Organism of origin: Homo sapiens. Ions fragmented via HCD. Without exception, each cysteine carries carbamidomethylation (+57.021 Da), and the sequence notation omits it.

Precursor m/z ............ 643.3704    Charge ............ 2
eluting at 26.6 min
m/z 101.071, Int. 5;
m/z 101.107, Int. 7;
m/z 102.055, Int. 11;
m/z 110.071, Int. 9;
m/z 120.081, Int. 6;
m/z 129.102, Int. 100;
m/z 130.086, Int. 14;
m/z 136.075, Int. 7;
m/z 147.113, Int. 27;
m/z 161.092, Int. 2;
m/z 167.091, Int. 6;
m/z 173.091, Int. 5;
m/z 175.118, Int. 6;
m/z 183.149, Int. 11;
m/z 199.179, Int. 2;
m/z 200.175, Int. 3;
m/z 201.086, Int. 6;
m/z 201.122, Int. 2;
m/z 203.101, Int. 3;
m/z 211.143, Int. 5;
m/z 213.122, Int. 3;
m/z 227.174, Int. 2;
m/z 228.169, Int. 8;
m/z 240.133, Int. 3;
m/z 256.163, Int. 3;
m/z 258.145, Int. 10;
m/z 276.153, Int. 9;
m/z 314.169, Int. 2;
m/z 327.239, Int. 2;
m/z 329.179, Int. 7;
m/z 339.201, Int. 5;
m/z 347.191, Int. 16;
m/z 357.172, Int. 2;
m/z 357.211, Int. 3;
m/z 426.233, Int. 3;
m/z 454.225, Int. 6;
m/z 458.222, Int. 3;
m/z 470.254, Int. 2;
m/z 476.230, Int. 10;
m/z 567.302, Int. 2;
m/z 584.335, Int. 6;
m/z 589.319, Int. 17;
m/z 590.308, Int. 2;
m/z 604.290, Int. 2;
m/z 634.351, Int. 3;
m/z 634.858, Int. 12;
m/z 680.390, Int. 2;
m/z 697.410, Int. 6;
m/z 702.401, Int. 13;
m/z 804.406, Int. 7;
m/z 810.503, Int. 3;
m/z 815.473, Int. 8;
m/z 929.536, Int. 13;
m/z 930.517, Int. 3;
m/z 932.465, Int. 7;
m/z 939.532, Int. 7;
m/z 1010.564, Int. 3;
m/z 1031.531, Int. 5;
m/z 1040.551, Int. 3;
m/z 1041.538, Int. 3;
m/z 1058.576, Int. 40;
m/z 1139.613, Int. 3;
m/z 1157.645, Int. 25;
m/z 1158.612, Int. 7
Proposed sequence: KVENLLLEAEK (99%)
Modified residues: none
Molecular formula: C57H100N14O19
Precursor error: -2.1 ppm
Backbone bonds with an ion: 10 of 10
Protein: Rho-associated protein kinase 2 (ROCK2, O75116)
Location: 749-759
Marked peaks:
a1 101.11
immonium E 102.06
y1-18 129.10
y1-17 130.09
y1 147.11
int. EA-28 173.09
int. LL-28 199.18
a2 200.18
int. EA 201.09
b2-17 211.14
int. LL 227.17
b2 228.17
y2-18 258.15
y2 276.15
int. LEA 314.17
y3-18 329.18
b3-18 339.20
y3 347.19
int. ENL 357.17
b3 357.21
b4-17 454.23
y4-18 458.22
y4 476.23
b5-17 567.30
b5 584.34
y5 589.32
precursor-18^2+ 634.35
precursor-17^2+ 634.86
b6-17 680.39
b6 697.41
y6 702.40
b7 810.50
y7 815.47
y8 929.54
b8 939.53
b9 1010.56
y9-18 1040.55
y9-17 1041.54
y9 1058.58
b10 1139.61
y10 1157.65